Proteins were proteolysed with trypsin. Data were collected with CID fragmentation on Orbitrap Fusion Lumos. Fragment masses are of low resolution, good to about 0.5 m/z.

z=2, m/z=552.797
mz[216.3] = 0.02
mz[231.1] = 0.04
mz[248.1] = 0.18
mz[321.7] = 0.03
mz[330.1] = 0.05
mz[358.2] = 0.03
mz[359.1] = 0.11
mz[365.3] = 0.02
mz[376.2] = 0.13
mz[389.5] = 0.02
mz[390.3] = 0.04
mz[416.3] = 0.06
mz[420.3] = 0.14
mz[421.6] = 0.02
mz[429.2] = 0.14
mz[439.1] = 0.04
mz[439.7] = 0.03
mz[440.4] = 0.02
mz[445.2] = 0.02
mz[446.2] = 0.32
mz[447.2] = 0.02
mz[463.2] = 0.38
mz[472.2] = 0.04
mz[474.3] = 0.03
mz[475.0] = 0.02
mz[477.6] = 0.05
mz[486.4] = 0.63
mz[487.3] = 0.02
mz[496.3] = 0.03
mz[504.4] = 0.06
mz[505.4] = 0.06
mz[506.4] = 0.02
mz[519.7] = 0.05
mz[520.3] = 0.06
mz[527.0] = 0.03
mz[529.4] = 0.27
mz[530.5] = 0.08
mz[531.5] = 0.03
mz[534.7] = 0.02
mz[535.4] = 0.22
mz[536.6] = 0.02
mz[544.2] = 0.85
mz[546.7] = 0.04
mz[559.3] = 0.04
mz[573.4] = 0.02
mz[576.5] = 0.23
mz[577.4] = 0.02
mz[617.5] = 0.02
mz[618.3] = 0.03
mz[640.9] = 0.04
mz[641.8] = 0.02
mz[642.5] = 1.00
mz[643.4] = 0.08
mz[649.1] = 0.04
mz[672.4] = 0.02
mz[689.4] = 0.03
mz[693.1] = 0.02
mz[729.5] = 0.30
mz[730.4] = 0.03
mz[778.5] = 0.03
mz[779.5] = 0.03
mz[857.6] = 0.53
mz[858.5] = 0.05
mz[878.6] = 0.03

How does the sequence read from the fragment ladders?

From precursor m/z 552.797 and charge 2+, the neutral mass comes to 1103.579 Da.

With water plus a proton (19.018) as the starting point, the y ladder from the C-terminus reads:
y2 248.1: +229.1 = a mass that would fit D + N, or Q + T
y3 376.2: +128.1 = Q
y4 463.2: +87.0 = S
y5 576.5: +113.3 = L/I
y6 689.4: +112.9 = L/I
Step from the final y ion to the whole peptide (MH+): 415.2 = W with the terminal +229.16

b series (read from the N-terminus; start 1.007, a proton):
b1 416.3: +415.3 = W with the terminal +229.16
b2 529.4: +113.1 = L/I
b3 642.5: +113.1 = L/I
b4 729.5: +87.0 = S
b5 857.6: +128.1 = Q
Interval from the last b ion to the full peptide (MH+ less H2O): 229.0 = a mass that would fit D + N, or Q + T

These singly charged ions give only part of the sequence: [TMT6plex]-WLLSQ[229.1]. Read L as L or I.

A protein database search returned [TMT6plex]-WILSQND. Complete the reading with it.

Gap 229.1 -> ND (229.070)
The whole peptide comes to 1103.581 Da, against 1103.579 measured.

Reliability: 99%
Fragment ions: 231.1 = y2-NH3 | 248.1 = y2 | 358.2 = y3-H2O | 359.1 = y3-NH3 | 376.2 = y3 | 416.3 = b1 | 445.2 = y4-H2O | 446.2 = y4-NH3 | 447.2 = y4-NH3 13C | 463.2 = y4 | 529.4 = b2 | 530.5 = b2 13C | 544.2 = precursor-H2O(2+) | 559.3 = y5-NH3 | 576.5 = y5 | 577.4 = y5 13C | 642.5 = b3 | 643.4 = b3 13C | 672.4 = y6-NH3 | 689.4 = y6 | 729.5 = b4 | 730.4 = b4 13C | 857.6 = b5 | 858.5 = b5 13C